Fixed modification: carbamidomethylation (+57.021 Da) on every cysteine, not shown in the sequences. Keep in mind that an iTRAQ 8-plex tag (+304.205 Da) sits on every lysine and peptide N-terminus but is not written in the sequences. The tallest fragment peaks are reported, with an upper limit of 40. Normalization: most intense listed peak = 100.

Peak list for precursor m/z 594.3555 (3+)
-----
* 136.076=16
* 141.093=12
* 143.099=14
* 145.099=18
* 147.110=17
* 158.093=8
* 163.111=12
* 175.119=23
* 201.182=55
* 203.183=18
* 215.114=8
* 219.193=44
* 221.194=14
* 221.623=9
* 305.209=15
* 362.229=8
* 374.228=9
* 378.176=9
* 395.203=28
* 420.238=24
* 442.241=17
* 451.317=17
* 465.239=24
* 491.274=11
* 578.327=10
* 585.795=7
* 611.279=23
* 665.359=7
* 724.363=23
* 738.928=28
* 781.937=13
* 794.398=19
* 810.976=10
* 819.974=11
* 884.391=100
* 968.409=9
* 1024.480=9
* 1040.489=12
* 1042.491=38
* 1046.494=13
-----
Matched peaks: 451.317 is y1 +K | 420.238 is b1 +D | 136.076 is immonium Y
Match: DLSYKDK (85%)
Mods: only the fixed ones | Formula: C59[13C]21H133N18[15N]3O23 | Matched intensity: 8% | Bonds covered: 2 of 6 | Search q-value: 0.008 | Protein's organism: Penaeus vannamei | Precursor neutral mass: 1780.045 Da | Residues the ladder does not order: L2-D6

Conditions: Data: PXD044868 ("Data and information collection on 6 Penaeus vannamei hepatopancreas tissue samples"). Organism of origin: Penaeus vannamei. Recorded for this sample: material: hepatopancreas; treatment: white spot syndrome virus infection; time: 12 h post infection. The peptides result from digestion with trypsin. For these measurements the instrument was Q Exactive HF.